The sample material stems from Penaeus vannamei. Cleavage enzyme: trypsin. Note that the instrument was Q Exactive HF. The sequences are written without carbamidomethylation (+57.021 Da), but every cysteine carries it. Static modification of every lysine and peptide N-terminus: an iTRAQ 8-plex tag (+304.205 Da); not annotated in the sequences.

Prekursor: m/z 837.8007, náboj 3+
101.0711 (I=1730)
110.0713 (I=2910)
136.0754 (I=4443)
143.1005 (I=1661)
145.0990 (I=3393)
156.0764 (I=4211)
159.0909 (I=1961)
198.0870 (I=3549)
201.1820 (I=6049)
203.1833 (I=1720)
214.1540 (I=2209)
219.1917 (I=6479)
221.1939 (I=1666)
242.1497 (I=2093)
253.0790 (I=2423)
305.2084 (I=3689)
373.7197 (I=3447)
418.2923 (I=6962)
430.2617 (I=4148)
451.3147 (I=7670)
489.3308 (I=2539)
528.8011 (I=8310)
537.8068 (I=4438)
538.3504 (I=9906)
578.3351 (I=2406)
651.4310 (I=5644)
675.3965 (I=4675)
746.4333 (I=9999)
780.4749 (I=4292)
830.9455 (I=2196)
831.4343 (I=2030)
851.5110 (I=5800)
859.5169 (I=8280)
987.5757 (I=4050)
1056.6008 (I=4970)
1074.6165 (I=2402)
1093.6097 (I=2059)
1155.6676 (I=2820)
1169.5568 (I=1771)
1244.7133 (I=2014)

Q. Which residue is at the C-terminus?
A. Lysine, K.

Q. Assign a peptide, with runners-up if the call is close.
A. IAADALQSVASSGNAAEISK
Estimated confidence: 99%

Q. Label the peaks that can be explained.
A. Imm-Q (101.0711), int LQ-CO (214.1540), int LQ (242.1497), b_1 (418.2923), y_1 (451.3147), b_2 (489.3308), y_2 (538.3504), y_3 (651.4310), b_4 (675.3965), b_5 (746.4333), y_4 (780.4749), y_5 (851.5110), b_6 (859.5169), b_7 (987.5757), b_8-H2O (1056.6008), b_8 (1074.6165), y_8 (1093.6097), b_9-H2O (1155.6676), b_10 (1244.7133)